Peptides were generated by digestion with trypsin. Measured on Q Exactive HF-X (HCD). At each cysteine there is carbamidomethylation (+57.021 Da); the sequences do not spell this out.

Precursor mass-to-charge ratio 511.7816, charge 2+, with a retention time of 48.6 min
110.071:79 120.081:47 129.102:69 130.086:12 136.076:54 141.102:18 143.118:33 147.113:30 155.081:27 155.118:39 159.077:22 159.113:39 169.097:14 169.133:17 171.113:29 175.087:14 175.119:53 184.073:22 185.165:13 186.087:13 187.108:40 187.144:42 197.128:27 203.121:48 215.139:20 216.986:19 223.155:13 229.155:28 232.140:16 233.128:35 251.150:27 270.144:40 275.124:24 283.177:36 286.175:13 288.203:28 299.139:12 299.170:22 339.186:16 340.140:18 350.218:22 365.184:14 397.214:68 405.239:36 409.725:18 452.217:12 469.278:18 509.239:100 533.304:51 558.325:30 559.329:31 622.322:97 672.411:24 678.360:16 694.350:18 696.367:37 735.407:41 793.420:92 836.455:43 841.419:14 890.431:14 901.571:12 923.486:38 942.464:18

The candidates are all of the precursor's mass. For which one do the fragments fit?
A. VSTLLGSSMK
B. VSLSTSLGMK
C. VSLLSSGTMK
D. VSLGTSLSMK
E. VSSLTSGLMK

The answer is A. Looking at matched b and y ions, we get 9 for A, 4 for B, 4 for C, 5 for D and 4 for E.

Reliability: confident
What each peak is:
- y5, 509.239
- y6, 622.322
- y1-H2O, 129.102
- y8, 836.455
- y7, 735.407
- b3-H2O, 270.144
- b2, 187.108
- a2, 159.113
- y9, 923.486
- y1, 147.113
- y8-H2O^2, 409.725
- b2-H2O, 169.097
- y3, 365.184
- y4, 452.217
- y1-NH3, 130.086